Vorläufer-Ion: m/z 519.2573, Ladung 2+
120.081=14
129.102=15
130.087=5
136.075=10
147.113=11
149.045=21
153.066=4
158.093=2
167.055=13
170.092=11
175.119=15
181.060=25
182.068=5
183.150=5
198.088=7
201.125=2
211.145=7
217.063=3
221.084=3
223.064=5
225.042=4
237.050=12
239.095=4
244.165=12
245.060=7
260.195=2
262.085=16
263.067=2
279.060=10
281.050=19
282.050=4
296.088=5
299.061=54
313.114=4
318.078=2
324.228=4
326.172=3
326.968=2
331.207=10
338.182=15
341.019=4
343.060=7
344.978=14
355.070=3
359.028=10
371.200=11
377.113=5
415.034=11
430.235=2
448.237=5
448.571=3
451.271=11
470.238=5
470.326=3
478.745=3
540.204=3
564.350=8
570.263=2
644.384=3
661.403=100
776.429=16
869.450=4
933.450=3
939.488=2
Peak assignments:
175.119 → y1 +R
338.182 → y2 +Y
451.271 → y3 +I
564.350 → y4 +L
661.403 → y5 +P
331.207 → y5++
776.429 → y6 +D
262.085 → b2 +NM[+15.9949]
377.113 → b3 +D
158.093 → y1-NH3
198.088 → b2-CH4SO
245.060 → b2-NH3
313.114 → b3-CH4SO
324.228 → int. PLI
326.172 → int. DPL
136.075 → imm Y
Best match: NM[+15.9949]DPLIYR (0.99)
Molecular formula: C45H72N12O14S; Precursor mass error: -1.1 ppm; Bonds covered: 6 of 7; Residues whose order the peaks leave open: N1-M2

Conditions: The proteins had been digested by trypsin. Data were collected on Q Exactive HF.